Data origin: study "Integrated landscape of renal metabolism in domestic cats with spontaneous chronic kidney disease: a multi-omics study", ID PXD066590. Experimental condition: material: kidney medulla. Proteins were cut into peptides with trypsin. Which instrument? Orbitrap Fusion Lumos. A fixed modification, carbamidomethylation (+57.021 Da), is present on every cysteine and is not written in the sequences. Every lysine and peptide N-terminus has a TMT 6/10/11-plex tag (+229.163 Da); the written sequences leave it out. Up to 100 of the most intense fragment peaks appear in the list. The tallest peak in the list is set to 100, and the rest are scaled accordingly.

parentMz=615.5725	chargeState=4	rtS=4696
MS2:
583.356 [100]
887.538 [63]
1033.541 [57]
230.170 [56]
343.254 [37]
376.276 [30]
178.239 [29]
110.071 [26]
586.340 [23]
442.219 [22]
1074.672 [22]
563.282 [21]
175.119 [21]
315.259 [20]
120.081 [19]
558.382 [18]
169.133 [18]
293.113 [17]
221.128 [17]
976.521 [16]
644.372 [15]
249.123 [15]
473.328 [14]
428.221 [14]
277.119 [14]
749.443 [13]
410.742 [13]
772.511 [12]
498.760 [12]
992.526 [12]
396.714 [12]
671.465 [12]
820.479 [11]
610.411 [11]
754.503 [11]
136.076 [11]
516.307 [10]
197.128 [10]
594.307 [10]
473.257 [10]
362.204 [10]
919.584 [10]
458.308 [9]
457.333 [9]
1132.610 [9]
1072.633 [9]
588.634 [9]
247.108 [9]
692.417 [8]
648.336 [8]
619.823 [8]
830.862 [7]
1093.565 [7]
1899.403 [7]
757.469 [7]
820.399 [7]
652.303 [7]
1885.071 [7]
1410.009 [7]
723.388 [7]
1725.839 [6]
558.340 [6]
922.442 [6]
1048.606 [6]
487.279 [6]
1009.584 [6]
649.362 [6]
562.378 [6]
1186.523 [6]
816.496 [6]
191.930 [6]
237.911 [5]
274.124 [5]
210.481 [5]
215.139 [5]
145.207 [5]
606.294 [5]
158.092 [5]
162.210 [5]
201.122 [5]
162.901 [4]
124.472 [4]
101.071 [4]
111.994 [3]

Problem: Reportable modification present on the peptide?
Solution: No, nothing to report.

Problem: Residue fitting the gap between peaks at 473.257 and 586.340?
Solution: Taking the difference yields 113.083, in agreement with leucine or isoleucine (L/I), residue mass 113.084.

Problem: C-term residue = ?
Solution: R, that is, arginine.

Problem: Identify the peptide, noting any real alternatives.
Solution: DAGLHCLELGATGDAGPHALVR
ID confidence: 0.99
Runners-up: -

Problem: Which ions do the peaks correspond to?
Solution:
mz,ion
110.071,imm H
158.092,y1-NH3
175.119,y1
230.170,tag ion
362.204,b5 2+
410.742,y8 2+
442.219,b6 2+
458.308,y4
473.257,b3
498.760,b7 2+
558.340,a4
563.282,b8 2+
586.340,b4
619.823,b9 2+
648.336,b10 2+
692.417,y6
749.443,y7
820.399,b14 2+
820.479,y8
992.526,y10
1093.565,y11

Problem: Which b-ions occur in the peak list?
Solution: b3, b4, b5, b6, b7, b8, b9, b10 and b14.